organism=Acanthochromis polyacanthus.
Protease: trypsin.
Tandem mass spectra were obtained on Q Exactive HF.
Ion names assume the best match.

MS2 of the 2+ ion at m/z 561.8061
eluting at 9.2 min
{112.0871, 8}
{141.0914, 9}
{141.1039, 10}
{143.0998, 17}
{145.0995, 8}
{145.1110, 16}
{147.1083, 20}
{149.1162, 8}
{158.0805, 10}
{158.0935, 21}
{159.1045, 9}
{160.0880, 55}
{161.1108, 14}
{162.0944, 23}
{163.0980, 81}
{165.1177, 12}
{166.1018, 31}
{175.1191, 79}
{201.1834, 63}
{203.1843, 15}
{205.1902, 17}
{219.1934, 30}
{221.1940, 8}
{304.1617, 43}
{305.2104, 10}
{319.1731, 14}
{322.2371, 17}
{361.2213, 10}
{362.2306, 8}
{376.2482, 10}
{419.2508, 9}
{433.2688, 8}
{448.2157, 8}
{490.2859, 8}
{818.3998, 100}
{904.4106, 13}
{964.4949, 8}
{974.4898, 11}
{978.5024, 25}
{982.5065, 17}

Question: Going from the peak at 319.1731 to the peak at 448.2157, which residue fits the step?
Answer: That is a gap of 129.0426, so it matches glutamate (E) (residue mass 129.0426).

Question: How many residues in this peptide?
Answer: Residue count: 8.

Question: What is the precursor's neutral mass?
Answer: With 1.00728 as the proton mass, (m/z − 1.00728) × 2 = 1121.598 Da.

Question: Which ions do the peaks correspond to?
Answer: 175.1191 [y1], 319.1731 [y3], 448.2157 [y4], 362.2306 [b1], 433.2688 [b2], 158.0935 [y1-NH3], 112.0871 [immonium R-NH3], 305.2104 [tag ion]

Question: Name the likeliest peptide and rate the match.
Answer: [iTRAQ8plex]-GALEEGSR
Estimated confidence: firm, 98%

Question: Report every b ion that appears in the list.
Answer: b1 and b2.

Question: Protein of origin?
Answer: V-type proton ATPase subunit a (A0A3Q1FMC8), residues 341 to 348.